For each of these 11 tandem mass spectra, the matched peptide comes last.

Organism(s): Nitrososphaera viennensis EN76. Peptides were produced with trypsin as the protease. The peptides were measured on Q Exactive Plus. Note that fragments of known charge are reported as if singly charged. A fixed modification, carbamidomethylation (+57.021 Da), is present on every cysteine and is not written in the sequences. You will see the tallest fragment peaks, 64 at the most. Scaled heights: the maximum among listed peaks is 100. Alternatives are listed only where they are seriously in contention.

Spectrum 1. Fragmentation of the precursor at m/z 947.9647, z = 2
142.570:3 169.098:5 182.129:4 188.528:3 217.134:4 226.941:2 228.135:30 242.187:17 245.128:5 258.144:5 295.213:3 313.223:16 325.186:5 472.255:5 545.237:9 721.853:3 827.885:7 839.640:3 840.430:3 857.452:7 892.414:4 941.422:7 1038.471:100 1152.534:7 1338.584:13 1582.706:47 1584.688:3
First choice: IKAPFGENPPYEEFEK (prob. 0.90)
Modifications: none | Mass error: -0.0 ppm | Bond coverage: 5 of 15 | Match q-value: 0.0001 | Measured neutral mass: 1893.915 Da
Identified fragments: 169.098 int(AP), 217.134 int(PF-CO), 242.187 b2, 245.128 int(PF), 258.144 y2-H2O, 295.213 b3-H2O, 313.223 b3, 545.237 int(PFGEN), 840.430 b8-NH3, 857.452 b8, 941.422 y7, 1038.471 y8, 1338.584 y11, 1582.706 y13

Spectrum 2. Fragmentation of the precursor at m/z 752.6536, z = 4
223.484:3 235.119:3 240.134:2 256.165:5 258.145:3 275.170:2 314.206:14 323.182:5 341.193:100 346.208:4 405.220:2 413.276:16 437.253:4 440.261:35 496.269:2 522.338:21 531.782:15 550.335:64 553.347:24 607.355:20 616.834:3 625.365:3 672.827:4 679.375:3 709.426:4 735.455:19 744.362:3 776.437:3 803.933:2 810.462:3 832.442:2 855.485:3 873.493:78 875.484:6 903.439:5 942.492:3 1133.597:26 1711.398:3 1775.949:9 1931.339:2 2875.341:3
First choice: ALAEKSPLHDAVLGMVVEHHPPPHVAQK (prob. 0.90)
Modifications: none | Mass error: -0.3 ppm | Bond coverage: 11 of 27 | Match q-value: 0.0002 | Measured neutral mass: 3006.585 Da
Identified fragments: 256.165 b3, 258.145 y2-NH3, 275.170 y2, 346.208 y3, 437.253 y8²⁺, 496.269 b5-NH3, 531.782 b10²⁺, 616.834 b12²⁺, 679.375 y6, 776.437 y7, 810.462 b8, 832.442 y23³⁺, 873.493 y8, 1133.597 b11, 1775.949 y16

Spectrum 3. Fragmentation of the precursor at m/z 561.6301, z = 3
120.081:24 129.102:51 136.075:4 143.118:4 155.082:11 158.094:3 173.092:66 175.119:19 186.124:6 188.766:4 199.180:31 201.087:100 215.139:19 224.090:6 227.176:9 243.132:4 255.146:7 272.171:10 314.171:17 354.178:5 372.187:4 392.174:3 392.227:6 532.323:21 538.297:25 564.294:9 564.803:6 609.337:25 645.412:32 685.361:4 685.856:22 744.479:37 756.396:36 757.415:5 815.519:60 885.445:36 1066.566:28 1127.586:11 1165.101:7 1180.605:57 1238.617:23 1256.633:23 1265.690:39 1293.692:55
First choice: AEIIEGGKEFASLYR (prob. 0.99)
Modifications: none | Mass error: +0.6 ppm | Bond coverage: 9 of 14 | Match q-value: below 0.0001 | Measured neutral mass: 1681.868 Da
Identified fragments: 120.081 F immonium, 136.075 Y immonium, 158.094 y1-NH3, 173.092 a2, 175.119 y1, 186.124 int(GK), 199.180 int(II-CO), 201.087 b2, 215.139 int(EI-CO), 227.176 int(II), 243.132 int(EI), 314.171 b3, 372.187 int(EGGK), 538.297 y4, 564.294 y10²⁺, 609.337 y5, 685.361 y12²⁺, 756.396 y6, 885.445 y7, 1127.586 y10, 1238.617 y11-H2O, 1256.633 y11

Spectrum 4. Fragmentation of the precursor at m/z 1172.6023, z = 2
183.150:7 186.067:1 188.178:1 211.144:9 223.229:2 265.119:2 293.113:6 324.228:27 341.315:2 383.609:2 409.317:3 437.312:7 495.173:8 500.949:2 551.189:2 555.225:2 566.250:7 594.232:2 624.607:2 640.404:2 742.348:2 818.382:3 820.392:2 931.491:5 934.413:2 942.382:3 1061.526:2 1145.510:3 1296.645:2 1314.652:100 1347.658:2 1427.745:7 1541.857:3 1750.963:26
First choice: YESDVPILIPGVNDDQTDLLK (prob. 0.90)
Modifications: none | Mass error: +2.3 ppm | Bond coverage: 5 of 20 | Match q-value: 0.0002 | Measured neutral mass: 2343.190 Da
Identified fragments: 183.150 int(PI-CO), 211.144 int(PI), 265.119 a2, 293.113 b2, 324.228 int(PIL), 437.312 int(PILI), 495.173 b4, 1296.645 y12-H2O, 1314.652 y12, 1427.745 y13, 1750.963 y16

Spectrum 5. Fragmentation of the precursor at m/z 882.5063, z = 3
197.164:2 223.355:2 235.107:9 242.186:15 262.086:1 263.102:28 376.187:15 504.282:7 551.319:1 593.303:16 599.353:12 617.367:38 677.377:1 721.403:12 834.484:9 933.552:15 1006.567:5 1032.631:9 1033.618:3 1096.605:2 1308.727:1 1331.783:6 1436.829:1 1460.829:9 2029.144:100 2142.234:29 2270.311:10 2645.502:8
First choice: DFLKLPATVTVEGNKVVIKPYGTR (prob. 0.90)
Modifications: none | Mass error: +0.7 ppm | Bond coverage: 11 of 23 | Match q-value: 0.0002 | Measured neutral mass: 2644.497 Da
Identified fragments: 235.107 a2, 242.186 int(LK), 263.102 b2, 376.187 b3, 504.282 b4, 593.303 y5, 599.353 b5-H2O, 617.367 b5, 677.377 b13-H2O²⁺, 721.403 y6, 834.484 y7, 933.552 y8, 1006.567 y19-NH3²⁺, 1032.631 y9, 1331.783 y12, 1460.829 y13, 2029.144 y19, 2142.234 y20, 2270.311 y21, 2645.502 precursor

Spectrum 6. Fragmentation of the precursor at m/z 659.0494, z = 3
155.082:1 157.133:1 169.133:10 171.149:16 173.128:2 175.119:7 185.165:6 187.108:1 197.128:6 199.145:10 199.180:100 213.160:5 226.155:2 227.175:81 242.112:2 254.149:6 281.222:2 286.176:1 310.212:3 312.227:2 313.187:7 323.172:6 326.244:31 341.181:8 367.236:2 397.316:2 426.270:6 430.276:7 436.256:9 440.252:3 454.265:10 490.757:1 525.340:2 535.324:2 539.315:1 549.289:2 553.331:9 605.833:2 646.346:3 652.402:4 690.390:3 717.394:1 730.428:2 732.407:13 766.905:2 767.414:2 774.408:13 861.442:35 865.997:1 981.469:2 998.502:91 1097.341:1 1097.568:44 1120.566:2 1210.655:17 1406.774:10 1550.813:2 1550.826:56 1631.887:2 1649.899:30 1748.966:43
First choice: IIVVSGPVLVHSGASEALAR (prob. 0.99)
Modifications: none | Mass error: +0.1 ppm | Bond coverage: 14 of 19 | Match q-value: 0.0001 | Measured neutral mass: 1974.126 Da
Identified fragments: 155.082 int(GP), 169.133 int(PV-CO), 171.149 int(VV-CO), 175.119 y1, 185.165 int(IV-CO), 187.108 int(VS), 197.128 int(PV), 199.145 int(VV), 199.180 a2, 213.160 int(IV), 227.175 b2, 242.112 int(SGP), 254.149 int(GPV), 286.176 int(VVS), 310.212 int(PVL), 312.227 int(IVV), 326.244 b3, 341.181 int(VSGP), 367.236 int(GPVL), 430.276 y4, 549.289 y11²⁺, 605.833 y12²⁺, 646.346 y6, 717.394 y7, 732.407 y15²⁺, 774.408 y8, 861.442 y9, 981.469 y10-NH3, 998.502 y10, 1097.568 y11, 1210.655 y12, 1406.774 y14, 1550.826 y16, 1631.887 y17-H2O, 1649.899 y17, 1748.966 y18

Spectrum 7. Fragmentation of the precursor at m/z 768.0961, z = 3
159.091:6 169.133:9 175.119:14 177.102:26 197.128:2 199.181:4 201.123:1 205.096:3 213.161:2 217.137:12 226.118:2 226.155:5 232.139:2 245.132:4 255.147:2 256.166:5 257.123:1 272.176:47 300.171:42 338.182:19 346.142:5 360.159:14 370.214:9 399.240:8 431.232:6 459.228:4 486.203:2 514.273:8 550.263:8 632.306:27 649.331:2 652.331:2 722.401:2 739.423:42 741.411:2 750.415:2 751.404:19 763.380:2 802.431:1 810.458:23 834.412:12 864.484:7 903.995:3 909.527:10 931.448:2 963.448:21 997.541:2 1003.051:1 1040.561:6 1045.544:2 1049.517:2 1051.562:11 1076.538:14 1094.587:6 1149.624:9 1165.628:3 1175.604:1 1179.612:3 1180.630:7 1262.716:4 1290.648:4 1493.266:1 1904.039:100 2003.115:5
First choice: WIVPPKDVDVIMVAPKGPGQR (prob. 0.99)
Modifications: none | Mass error: -0.1 ppm | Bond coverage: 10 of 20 | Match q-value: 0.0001 | Measured neutral mass: 2301.266 Da
Identified fragments: 159.091 W immonium, 169.133 int(VP-CO), 175.119 y1, 197.128 int(VP), 213.161 int(IV), 217.137 int(IM-CO), 226.155 int(PK), 245.132 int(IM), 272.176 a2, 300.171 b2, 370.214 y7²⁺, 399.240 b3, 459.228 int(DVIM), 514.273 y5, 652.331 int(PPKDVD), 722.401 y7-NH3, 739.423 y7, 810.458 y8, 903.995 y17²⁺, 909.527 y9, 1040.561 y10, 1149.624 b10, 1262.716 b11, 1904.039 y18, 2003.115 y19

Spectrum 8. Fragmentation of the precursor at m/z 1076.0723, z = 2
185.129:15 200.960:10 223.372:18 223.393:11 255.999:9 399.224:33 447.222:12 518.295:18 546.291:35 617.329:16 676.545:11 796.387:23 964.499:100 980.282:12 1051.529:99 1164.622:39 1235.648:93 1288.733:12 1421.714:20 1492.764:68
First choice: AIVDFIAWAISPAGQQHAQK (prob. 0.90)
Modifications: none | Mass error: +1.3 ppm | Bond coverage: 8 of 19 | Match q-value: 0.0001 | Measured neutral mass: 2150.130 Da
Identified fragments: 185.129 b2, 399.224 b4, 447.222 int(DFIA), 518.295 a5, 546.291 b5, 964.499 y9, 1051.529 y10, 1164.622 y11, 1235.648 y12, 1492.764 y14

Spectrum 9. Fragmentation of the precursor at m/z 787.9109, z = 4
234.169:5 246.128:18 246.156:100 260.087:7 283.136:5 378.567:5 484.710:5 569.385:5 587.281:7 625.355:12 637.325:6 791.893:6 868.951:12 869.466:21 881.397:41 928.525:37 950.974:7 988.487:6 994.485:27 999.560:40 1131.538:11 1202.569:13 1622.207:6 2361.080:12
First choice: RVTVLPFDAHLMIENPLAHIDEYIDAR (prob. 0.90)
Modifications: none | Mass error: -1.0 ppm | Bond coverage: 11 of 26 | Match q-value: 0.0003 | Measured neutral mass: 3147.614 Da
Identified fragments: 246.156 y2, 569.385 b5, 625.355 b11²⁺, 637.325 y5, 868.951 b15²⁺, 881.397 y7, 928.525 b8, 994.485 y8, 999.560 b9, 1131.538 y9, 1202.569 y10

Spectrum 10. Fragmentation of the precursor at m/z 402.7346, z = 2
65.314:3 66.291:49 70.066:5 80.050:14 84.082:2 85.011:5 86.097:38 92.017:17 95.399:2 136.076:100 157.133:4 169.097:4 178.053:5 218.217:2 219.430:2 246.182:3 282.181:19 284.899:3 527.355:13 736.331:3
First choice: GGYPALVK (prob. 0.90)
Modifications: none | Mass error: +0.6 ppm | Bond coverage: 2 of 7 | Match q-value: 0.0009 | Measured neutral mass: 803.455 Da
Identified fragments: 70.066 P immonium, 84.082 K-NH3 immonium, 86.097 L/I immonium, 136.076 Y immonium, 169.097 int(PA), 246.182 y2, 282.181 int(PAL), 527.355 y5

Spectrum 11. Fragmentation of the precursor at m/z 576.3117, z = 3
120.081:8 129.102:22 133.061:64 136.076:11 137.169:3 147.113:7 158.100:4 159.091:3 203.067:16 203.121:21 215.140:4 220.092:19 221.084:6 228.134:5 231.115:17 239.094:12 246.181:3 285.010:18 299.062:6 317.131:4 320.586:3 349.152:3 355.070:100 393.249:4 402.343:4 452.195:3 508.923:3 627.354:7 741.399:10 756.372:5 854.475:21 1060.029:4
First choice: MVTLSGGAGVLNAYFVK (prob. 0.90)
Modifications: none | Mass error: +0.5 ppm | Bond coverage: 7 of 16 | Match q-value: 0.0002 | Measured neutral mass: 1725.913 Da
Identified fragments: 120.081 F immonium, 129.102 y1-H2O, 136.076 Y immonium, 147.113 y1, 203.121 a2, 228.134 int(AGV), 231.115 b2, 246.181 y2, 349.152 int(NAY), 393.249 y3, 627.354 y5, 741.399 y6, 756.372 b9-H2O, 854.475 y7